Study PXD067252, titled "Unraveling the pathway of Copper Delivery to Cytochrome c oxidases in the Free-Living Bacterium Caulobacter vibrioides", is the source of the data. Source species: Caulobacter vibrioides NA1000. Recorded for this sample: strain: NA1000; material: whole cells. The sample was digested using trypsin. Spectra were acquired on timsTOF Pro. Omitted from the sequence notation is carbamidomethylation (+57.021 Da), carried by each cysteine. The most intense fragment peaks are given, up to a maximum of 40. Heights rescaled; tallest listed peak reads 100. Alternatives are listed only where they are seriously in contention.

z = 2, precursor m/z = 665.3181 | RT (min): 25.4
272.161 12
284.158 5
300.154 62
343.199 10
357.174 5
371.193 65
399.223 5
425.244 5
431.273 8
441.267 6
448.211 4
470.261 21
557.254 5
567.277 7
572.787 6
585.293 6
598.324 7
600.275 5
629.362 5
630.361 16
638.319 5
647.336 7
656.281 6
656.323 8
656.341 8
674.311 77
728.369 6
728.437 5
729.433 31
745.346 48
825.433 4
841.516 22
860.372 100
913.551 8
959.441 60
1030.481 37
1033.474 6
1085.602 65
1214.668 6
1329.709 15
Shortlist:
1. DALAVDAPEGSER | almost certain
Species: Caulobacter vibrioides; Stretches of unproven order: D1-L3, P8-E9, G10-R13
Annotated peaks: 448.211 y(4), 674.311 y(6) +PE, 745.346 y(7) +A, 860.372 y(8) +D, 959.441 y(9) +V, 1030.481 y(10) +A, 300.154 b(3) +DAL, 371.193 b(4) +A, 470.261 b(5) +V, 585.293 b(6) +D, 656.323 b(7) +A, 567.277 b(6)-H2O, 638.319 b(7)-H2O, 272.161 a(3), 343.199 a(4), 357.174 internal AVDA, 399.223 internal LAVD